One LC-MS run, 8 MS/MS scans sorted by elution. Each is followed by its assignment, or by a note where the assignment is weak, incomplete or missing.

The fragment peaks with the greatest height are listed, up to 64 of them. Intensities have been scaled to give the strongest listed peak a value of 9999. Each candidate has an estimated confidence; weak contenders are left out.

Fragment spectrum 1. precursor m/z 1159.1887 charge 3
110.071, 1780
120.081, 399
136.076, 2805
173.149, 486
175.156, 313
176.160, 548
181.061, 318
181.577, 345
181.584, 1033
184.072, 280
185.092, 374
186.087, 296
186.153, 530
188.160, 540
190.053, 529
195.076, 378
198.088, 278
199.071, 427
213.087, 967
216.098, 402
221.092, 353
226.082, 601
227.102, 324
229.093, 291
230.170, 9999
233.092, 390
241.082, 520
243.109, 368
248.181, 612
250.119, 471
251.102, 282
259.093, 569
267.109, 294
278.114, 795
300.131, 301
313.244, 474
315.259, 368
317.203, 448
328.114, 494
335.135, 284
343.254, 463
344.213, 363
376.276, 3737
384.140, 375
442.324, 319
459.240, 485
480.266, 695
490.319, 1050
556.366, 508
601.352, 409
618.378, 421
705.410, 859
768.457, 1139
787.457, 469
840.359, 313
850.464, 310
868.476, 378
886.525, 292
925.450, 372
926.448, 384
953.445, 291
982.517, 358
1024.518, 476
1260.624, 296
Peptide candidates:
* (ac)-ADTNGRNS(ph)IVGQNYGAAYNQGGYNYSQNK(tmt) (0.35)
* (ac)-ADTNGRNSIVGQNY(ph)GAAYNQGGYNYSQNK(tmt) (0.15)
* (ac)-ADT(ph)NGRNSIVGQNYGAAYNQGGYNYSQNK(tmt) (0.15)
* (ac)-ADTNGRNSIVGQNYGAAYNQGGY(ph)NYSQNK(tmt) (0.10)
* something unlisted (0.25)
These differ only in where the modification sits.
Labelled peaks for the leading candidate:
110.071, 1780 none
120.081, 399 none
136.076, 2805 imm. Y
173.149, 486 none
175.156, 313 none
176.160, 548 none
181.061, 318 none
181.577, 345 none
181.584, 1033 none
184.072, 280 none
185.092, 374 none
186.087, 296 none
186.153, 530 none
188.160, 540 none
190.053, 529 none
195.076, 378 none
198.088, 278 none
199.071, 427 none
213.087, 967 none
216.098, 402 none
221.092, 353 none
226.082, 601 none
227.102, 324 none
229.093, 291 none
230.170, 9999 tag ion
233.092, 390 none
241.082, 520 none
243.109, 368 int. QGG
248.181, 612 none
250.119, 471 none
251.102, 282 none
259.093, 569 none
267.109, 294 none
278.114, 795 int. GGY
300.131, 301 int. GQN
313.244, 474 none
315.259, 368 none
317.203, 448 none
328.114, 494 none
335.135, 284 int. NYG
343.254, 463 none
344.213, 363 none
376.276, 3737 y1
384.140, 375 none
442.324, 319 none
459.240, 485 none
480.266, 695 none
490.319, 1050 y2
556.366, 508 none
601.352, 409 y3-17
618.378, 421 y3
705.410, 859 y4
768.457, 1139 none
787.457, 469 none
840.359, 313 b8-98
850.464, 310 y5-18
868.476, 378 y5
886.525, 292 none
925.450, 372 none
926.448, 384 none
953.445, 291 b9-98
982.517, 358 y6
1024.518, 476 none
1260.624, 296 none

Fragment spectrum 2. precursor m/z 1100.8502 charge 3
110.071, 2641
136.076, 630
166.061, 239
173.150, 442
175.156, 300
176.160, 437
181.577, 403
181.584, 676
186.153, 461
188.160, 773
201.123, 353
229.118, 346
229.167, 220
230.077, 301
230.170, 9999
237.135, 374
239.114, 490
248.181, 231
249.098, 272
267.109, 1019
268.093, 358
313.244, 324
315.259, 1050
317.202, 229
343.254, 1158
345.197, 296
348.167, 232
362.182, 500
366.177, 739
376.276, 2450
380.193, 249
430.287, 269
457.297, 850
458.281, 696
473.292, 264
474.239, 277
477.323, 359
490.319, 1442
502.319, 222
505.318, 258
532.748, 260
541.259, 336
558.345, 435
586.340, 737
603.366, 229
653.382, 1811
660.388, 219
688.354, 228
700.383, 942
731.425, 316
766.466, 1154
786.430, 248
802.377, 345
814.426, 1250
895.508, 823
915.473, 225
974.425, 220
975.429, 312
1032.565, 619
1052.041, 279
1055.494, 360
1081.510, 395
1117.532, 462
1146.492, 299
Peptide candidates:
* (tmt)-INENNTSDIES(ph)DNGEVEVHEIYNK(tmt) (0.95)
Order not fixed by the main ion series: S7-D8, I9-V18
Labelled peaks:
110.071, 2641 imm. H
136.076, 630 imm. Y
166.061, 239 none
173.150, 442 none
175.156, 300 none
176.160, 437 none
181.577, 403 none
181.584, 676 none
186.153, 461 none
188.160, 773 none
201.123, 353 int. DI-28
229.118, 346 int. DI
229.167, 220 none
230.077, 301 int. DN
230.170, 9999 tag ion
237.135, 374 int. VH
239.114, 490 int. HE-28
248.181, 231 none
249.098, 272 int. HE-18
267.109, 1019 int. HE
268.093, 358 none
313.244, 324 none
315.259, 1050 a1
317.202, 229 none
343.254, 1158 b1
345.197, 296 none
348.167, 232 int. EVH-18
362.182, 500 int. HEI-18
366.177, 739 int. EVH
376.276, 2450 y1
380.193, 249 int. HEI
430.287, 269 none
457.297, 850 b2
458.281, 696 none
473.292, 264 y2-17
474.239, 277 none
477.323, 359 none
490.319, 1442 y2
502.319, 222 none
505.318, 258 none
532.748, 260 none
541.259, 336 none
558.345, 435 a3
586.340, 737 b3
603.366, 229 none
653.382, 1811 y3
660.388, 219 none
688.354, 228 none
700.383, 942 b4
731.425, 316 none
766.466, 1154 y4
786.430, 248 a5
802.377, 345 none
814.426, 1250 b5
895.508, 823 y5
915.473, 225 b6
974.425, 220 none
975.429, 312 none
1032.565, 619 y6
1052.041, 279 none
1055.494, 360 none
1081.510, 395 none
1117.532, 462 b8
1146.492, 299 none

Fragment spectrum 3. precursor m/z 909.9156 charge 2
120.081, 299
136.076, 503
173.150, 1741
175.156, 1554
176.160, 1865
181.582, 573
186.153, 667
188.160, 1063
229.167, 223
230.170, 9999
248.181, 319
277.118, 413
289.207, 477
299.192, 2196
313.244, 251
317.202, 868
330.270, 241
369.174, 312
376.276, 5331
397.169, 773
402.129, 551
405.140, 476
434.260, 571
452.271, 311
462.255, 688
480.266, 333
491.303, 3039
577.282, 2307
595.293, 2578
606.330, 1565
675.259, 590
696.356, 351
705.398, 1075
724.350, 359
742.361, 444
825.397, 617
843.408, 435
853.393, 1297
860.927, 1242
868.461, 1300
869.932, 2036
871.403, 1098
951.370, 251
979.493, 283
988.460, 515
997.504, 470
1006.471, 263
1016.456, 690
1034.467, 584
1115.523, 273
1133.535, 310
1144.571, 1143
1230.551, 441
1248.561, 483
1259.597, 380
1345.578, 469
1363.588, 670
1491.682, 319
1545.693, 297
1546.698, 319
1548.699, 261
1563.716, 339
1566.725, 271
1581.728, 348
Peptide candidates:
* (tmt)-S(ph)YDFEYVDDK(tmt) (0.99)
Order not fixed by the main ion series: none
Labelled peaks:
120.081, 299 imm. F
136.076, 503 imm. Y
173.150, 1741 none
175.156, 1554 none
176.160, 1865 none
181.582, 573 none
186.153, 667 none
188.160, 1063 none
229.167, 223 none
230.170, 9999 tag ion
248.181, 319 none
277.118, 413 int. FE
289.207, 477 none
299.192, 2196 none
313.244, 251 none
317.202, 868 none
330.270, 241 none
369.174, 312 a1
376.276, 5331 y1
397.169, 773 b1
402.129, 551 none
405.140, 476 none
434.260, 571 none
452.271, 311 none
462.255, 688 b2-98
480.266, 333 none
491.303, 3039 y2
577.282, 2307 b3-98
595.293, 2578 none
606.330, 1565 y3
675.259, 590 b3
696.356, 351 none
705.398, 1075 y4
724.350, 359 b4-98
742.361, 444 none
825.397, 617 none
843.408, 435 none
853.393, 1297 b5-98
860.927, 1242 precursor-98(2+)
868.461, 1300 y5
869.932, 2036 none
871.403, 1098 none
951.370, 251 b5
979.493, 283 y6-18
988.460, 515 none
997.504, 470 y6
1006.471, 263 none
1016.456, 690 b6-98
1034.467, 584 none
1115.523, 273 b7-98
1133.535, 310 none
1144.571, 1143 y7
1230.551, 441 b8-98
1248.561, 483 none
1259.597, 380 y8
1345.578, 469 b9-98
1363.588, 670 none
1491.682, 319 none
1545.693, 297 none
1546.698, 319 none
1548.699, 261 none
1563.716, 339 none
1566.725, 271 none
1581.728, 348 none

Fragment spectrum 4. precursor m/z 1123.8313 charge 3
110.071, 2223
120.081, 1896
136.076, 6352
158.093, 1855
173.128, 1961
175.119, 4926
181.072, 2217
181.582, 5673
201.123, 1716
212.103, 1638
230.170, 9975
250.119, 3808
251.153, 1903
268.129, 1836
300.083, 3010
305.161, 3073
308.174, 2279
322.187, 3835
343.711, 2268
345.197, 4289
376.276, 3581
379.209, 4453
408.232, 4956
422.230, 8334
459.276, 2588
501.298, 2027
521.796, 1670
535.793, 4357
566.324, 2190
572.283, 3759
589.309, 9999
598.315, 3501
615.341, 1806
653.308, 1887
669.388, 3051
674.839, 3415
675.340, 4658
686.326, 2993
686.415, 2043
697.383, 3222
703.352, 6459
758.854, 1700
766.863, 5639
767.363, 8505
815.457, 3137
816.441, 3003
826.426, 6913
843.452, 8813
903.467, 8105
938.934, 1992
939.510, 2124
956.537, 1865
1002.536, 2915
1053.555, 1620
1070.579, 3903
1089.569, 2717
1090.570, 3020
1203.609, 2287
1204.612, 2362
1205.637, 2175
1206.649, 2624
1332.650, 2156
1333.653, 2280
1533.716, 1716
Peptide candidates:
* (tmt)-DRNVEINYDS(ph)DIDDENSVSINPSM(ox)FR (0.75)
* (tmt)-DRNVEINYDSDIDDENSVS(ph)INPSM(ox)FR (0.05)
* (tmt)-DRNVEINYDSDIDDENS(ph)VSINPSM(ox)FR (0.05)
These differ only in where the modification sits.
Labelled peaks for the leading candidate:
110.071, 2223 none
120.081, 1896 imm. F
136.076, 6352 imm. Y
158.093, 1855 y1-17
173.128, 1961 int. SI-28
175.119, 4926 y1
181.072, 2217 none
181.582, 5673 none
201.123, 1716 int. SI
212.103, 1638 int. NP
230.170, 9975 tag ion
250.119, 3808 none
251.153, 1903 b2(2+)
268.129, 1836 none
300.083, 3010 none
305.161, 3073 y2-17
308.174, 2279 b3(2+)
322.187, 3835 y2
343.711, 2268 none
345.197, 4289 b1
376.276, 3581 none
379.209, 4453 none
408.232, 4956 none
422.230, 8334 b5(2+)
459.276, 2588 none
501.298, 2027 b2
521.796, 1670 none
535.793, 4357 b7(2+)
566.324, 2190 none
572.283, 3759 none
589.309, 9999 y5-64
598.315, 3501 b3-17
615.341, 1806 b3
653.308, 1887 y5
669.388, 3051 none
674.839, 3415 b9(2+)
675.340, 4658 b9(2+) isotope
686.326, 2993 none
686.415, 2043 none
697.383, 3222 b4-17
703.352, 6459 y6-64
758.854, 1700 none
766.863, 5639 b11-98(2+)
767.363, 8505 b11-98(2+) isotope
815.457, 3137 a5
816.441, 3003 y7-64
826.426, 6913 b5-17
843.452, 8813 b5
903.467, 8105 y8-64
938.934, 1992 none
939.510, 2124 b6-17
956.537, 1865 b6
1002.536, 2915 y9-64
1053.555, 1620 b7-17
1070.579, 3903 b7
1089.569, 2717 y10-64
1090.570, 3020 y10-64 isotope
1203.609, 2287 y11-64
1204.612, 2362 y11-64 isotope
1205.637, 2175 none
1206.649, 2624 none
1332.650, 2156 y12-64
1333.653, 2280 y12-64 isotope
1533.716, 1716 none

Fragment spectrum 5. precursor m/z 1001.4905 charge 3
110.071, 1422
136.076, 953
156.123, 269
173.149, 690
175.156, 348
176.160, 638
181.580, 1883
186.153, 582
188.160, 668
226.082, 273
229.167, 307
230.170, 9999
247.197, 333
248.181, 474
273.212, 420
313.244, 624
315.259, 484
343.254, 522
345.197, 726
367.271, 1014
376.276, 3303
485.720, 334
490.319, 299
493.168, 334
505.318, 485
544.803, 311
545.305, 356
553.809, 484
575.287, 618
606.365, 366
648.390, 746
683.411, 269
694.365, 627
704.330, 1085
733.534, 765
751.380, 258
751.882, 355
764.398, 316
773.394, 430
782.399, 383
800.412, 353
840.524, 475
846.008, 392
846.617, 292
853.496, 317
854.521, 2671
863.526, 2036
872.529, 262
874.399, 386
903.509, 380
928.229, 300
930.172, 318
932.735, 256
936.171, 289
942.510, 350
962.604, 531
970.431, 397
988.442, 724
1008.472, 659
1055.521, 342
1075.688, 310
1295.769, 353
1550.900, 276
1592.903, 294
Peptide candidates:
* (tmt)-DTEETS(ph)NIILS(ph)DGYINDK(tmt)K(tmt) (0.60)
* (tmt)-DTEET(ph)SNIILS(ph)DGYINDK(tmt)K(tmt) (0.35)
These differ only in where the modification sits.
Labelled peaks for the leading candidate:
110.071, 1422 none
136.076, 953 imm. Y
156.123, 269 none
173.149, 690 none
175.156, 348 none
176.160, 638 none
181.580, 1883 none
186.153, 582 none
188.160, 668 none
226.082, 273 none
229.167, 307 none
230.170, 9999 tag ion
247.197, 333 none
248.181, 474 none
273.212, 420 none
313.244, 624 none
315.259, 484 none
343.254, 522 none
345.197, 726 b1
367.271, 1014 y2(2+)
376.276, 3303 y1
485.720, 334 none
490.319, 299 none
493.168, 334 none
505.318, 485 none
544.803, 311 none
545.305, 356 none
553.809, 484 none
575.287, 618 b3
606.365, 366 none
648.390, 746 y7(2+)
683.411, 269 none
694.365, 627 none
704.330, 1085 b4
733.534, 765 y2
751.380, 258 none
751.882, 355 none
764.398, 316 none
773.394, 430 none
782.399, 383 none
800.412, 353 none
840.524, 475 none
846.008, 392 none
846.617, 292 none
853.496, 317 y11-98(2+)
854.521, 2671 none
863.526, 2036 none
872.529, 262 none
874.399, 386 b6-98
903.509, 380 none
928.229, 300 none
930.172, 318 none
932.735, 256 none
936.171, 289 none
942.510, 350 none
962.604, 531 y4
970.431, 397 none
988.442, 724 b7-98
1008.472, 659 none
1055.521, 342 none
1075.688, 310 y5
1295.769, 353 y7
1550.900, 276 none
1592.903, 294 y10-98

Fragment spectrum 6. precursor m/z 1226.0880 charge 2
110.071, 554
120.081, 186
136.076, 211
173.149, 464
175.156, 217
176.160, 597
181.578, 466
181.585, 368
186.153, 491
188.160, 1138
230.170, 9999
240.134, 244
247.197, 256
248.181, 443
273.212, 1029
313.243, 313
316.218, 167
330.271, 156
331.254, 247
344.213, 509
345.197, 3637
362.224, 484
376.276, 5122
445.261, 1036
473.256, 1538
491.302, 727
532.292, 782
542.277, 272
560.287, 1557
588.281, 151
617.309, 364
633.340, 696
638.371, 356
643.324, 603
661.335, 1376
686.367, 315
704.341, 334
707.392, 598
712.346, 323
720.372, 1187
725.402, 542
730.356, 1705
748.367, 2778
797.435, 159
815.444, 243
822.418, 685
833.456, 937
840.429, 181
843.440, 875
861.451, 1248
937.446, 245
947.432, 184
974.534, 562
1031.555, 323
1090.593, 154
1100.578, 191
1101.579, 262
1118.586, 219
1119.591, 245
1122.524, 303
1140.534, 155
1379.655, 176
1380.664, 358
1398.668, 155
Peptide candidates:
* (tmt)-DQSTSIIGS(ph)LGQDDSFDK(tmt) (0.75)
* (tmt)-DQSTSIIGSLGQDDS(ph)FDK(tmt) (0.25)
These differ only in where the modification sits.
Labelled peaks for the leading candidate:
110.071, 554 none
120.081, 186 imm. F
136.076, 211 none
173.149, 464 none
175.156, 217 none
176.160, 597 none
181.578, 466 none
181.585, 368 none
186.153, 491 none
188.160, 1138 none
230.170, 9999 tag ion
240.134, 244 none
247.197, 256 none
248.181, 443 none
273.212, 1029 none
313.243, 313 none
316.218, 167 none
330.271, 156 none
331.254, 247 none
344.213, 509 none
345.197, 3637 b1
362.224, 484 none
376.276, 5122 y1
445.261, 1036 a2
473.256, 1538 b2
491.302, 727 y2
532.292, 782 a3
542.277, 272 b3-18
560.287, 1557 b3
588.281, 151 none
617.309, 364 none
633.340, 696 a4
638.371, 356 y3
643.324, 603 b4-18
661.335, 1376 b4
686.367, 315 none
704.341, 334 none
707.392, 598 y4-18
712.346, 323 none
720.372, 1187 a5
725.402, 542 y4
730.356, 1705 b5-18
748.367, 2778 b5
797.435, 159 none
815.444, 243 none
822.418, 685 y5-18
833.456, 937 a6
840.429, 181 y5
843.440, 875 b6-18
861.451, 1248 b6
937.446, 245 y6-18
947.432, 184 none
974.534, 562 b7
1031.555, 323 b8
1090.593, 154 none
1100.578, 191 b9-98
1101.579, 262 b9-98 isotope
1118.586, 219 none
1119.591, 245 none
1122.524, 303 y8-18
1140.534, 155 y8
1379.655, 176 y11-98
1380.664, 358 none
1398.668, 155 none

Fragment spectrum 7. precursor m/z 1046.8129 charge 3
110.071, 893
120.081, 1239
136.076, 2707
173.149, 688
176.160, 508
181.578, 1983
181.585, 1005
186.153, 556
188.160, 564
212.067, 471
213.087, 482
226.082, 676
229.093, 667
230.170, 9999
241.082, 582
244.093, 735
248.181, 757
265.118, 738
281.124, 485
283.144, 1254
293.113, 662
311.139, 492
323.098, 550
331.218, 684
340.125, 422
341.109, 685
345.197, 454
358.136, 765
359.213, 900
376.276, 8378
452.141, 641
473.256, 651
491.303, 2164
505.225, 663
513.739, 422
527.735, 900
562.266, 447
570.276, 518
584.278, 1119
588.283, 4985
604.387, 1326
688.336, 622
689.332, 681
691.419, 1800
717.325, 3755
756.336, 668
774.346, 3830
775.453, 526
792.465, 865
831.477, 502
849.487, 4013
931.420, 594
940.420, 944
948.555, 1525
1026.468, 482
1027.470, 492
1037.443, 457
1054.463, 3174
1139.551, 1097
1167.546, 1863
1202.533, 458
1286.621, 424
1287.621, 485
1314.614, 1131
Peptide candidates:
* (tmt)-ENDEGPS(ph)NIFYEENNEVGTSLDK(tmt) (0.99)
Order not fixed by the main ion series: P6-E16
Labelled peaks:
110.071, 893 none
120.081, 1239 imm. F
136.076, 2707 imm. Y
173.149, 688 none
176.160, 508 none
181.578, 1983 none
181.585, 1005 none
186.153, 556 none
188.160, 564 none
212.067, 471 none
213.087, 482 none
226.082, 676 int. EN-18
229.093, 667 int. NN
230.170, 9999 tag ion
241.082, 582 none
244.093, 735 int. EN
248.181, 757 none
265.118, 738 int. YE-28
281.124, 485 none
283.144, 1254 int. FY-28
293.113, 662 int. YE
311.139, 492 int. FY
323.098, 550 none
331.218, 684 a1
340.125, 422 int. ENN-18
341.109, 685 none
345.197, 454 none
358.136, 765 int. ENN
359.213, 900 b1
376.276, 8378 y1
452.141, 641 none
473.256, 651 b2
491.303, 2164 y2
505.225, 663 none
513.739, 422 none
527.735, 900 none
562.266, 447 none
570.276, 518 b3-18
584.278, 1119 none
588.283, 4985 b3
604.387, 1326 y3
688.336, 622 none
689.332, 681 a4
691.419, 1800 y4
717.325, 3755 b4
756.336, 668 b5-18
774.346, 3830 b5
775.453, 526 none
792.465, 865 y5
831.477, 502 y6-18
849.487, 4013 y6
931.420, 594 none
940.420, 944 b7-98
948.555, 1525 y7
1026.468, 482 none
1027.470, 492 none
1037.443, 457 none
1054.463, 3174 b8-98
1139.551, 1097 none
1167.546, 1863 b9-98
1202.533, 458 none
1286.621, 424 none
1287.621, 485 none
1314.614, 1131 b10-98

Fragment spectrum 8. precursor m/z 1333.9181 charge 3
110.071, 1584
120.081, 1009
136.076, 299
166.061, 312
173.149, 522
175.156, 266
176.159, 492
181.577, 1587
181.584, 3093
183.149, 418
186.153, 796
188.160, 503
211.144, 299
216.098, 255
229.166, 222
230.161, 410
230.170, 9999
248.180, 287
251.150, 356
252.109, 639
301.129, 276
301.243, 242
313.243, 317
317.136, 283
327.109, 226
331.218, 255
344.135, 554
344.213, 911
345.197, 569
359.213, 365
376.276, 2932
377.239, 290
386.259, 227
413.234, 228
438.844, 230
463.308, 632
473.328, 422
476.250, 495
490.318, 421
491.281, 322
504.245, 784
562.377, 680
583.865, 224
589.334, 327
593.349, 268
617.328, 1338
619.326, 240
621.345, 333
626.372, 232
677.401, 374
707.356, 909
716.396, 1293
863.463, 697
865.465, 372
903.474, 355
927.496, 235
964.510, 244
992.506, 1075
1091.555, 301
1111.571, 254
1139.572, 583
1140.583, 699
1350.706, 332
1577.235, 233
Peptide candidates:
* (tmt)-NC(cam)LVFEFPIIHNTEEDS(ph)T(ph)EEDNTEEQNK(tmt) (0.35)
* (tmt)-NC(cam)LVFEFPIIHNT(ph)EEDS(ph)TEEDNTEEQNK(tmt) (0.30)
* (tmt)-NC(cam)LVFEFPIIHNT(ph)EEDST(ph)EEDNTEEQNK(tmt) (0.20)
* something unlisted (0.15)
These differ only in where the modification sits.
Labelled peaks for the leading candidate:
110.071, 1584 imm. H
120.081, 1009 imm. F
136.076, 299 none
166.061, 312 none
173.149, 522 none
175.156, 266 none
176.159, 492 none
181.577, 1587 none
181.584, 3093 none
183.149, 418 none
186.153, 796 none
188.160, 503 none
211.144, 299 none
216.098, 255 none
229.166, 222 none
230.161, 410 none
230.170, 9999 tag ion
248.180, 287 none
251.150, 356 none
252.109, 639 none
301.129, 276 none
301.243, 242 none
313.243, 317 none
317.136, 283 none
327.109, 226 none
331.218, 255 none
344.135, 554 none
344.213, 911 b1
345.197, 569 none
359.213, 365 none
376.276, 2932 y1
377.239, 290 none
386.259, 227 none
413.234, 228 none
438.844, 230 none
463.308, 632 none
473.328, 422 none
476.250, 495 a2
490.318, 421 y2
491.281, 322 none
504.245, 784 b2
562.377, 680 none
583.865, 224 none
589.334, 327 a3
593.349, 268 none
617.328, 1338 b3
619.326, 240 none
621.345, 333 none
626.372, 232 none
677.401, 374 none
707.356, 909 none
716.396, 1293 b4
863.463, 697 b5
865.465, 372 none
903.474, 355 none
927.496, 235 none
964.510, 244 a6
992.506, 1075 b6
1091.555, 301 y7
1111.571, 254 none
1139.572, 583 b7
1140.583, 699 b7 isotope
1350.706, 332 none
1577.235, 233 none

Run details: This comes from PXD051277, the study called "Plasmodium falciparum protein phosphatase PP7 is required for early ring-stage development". The sample was sourced from Plasmodium falciparum 3D7. Recorded for this sample: strain: 3D7 DiCre PP7-HA:loxP; material: schizonts (saponin-lysed parasite pellet); medium: RPMI 1640 with Albumax II in human erythrocytes; extract: SMOAC phosphopeptide enrichment, basic reversed-phase fractionation; tmt channels: vehicle (DMSO) vs rapamycin-induced PP7 disruption, 5 each; fraction: fraction 4. Digestion: trypsin. Which instrument and fragmentation? Orbitrap Eclipse and HCD.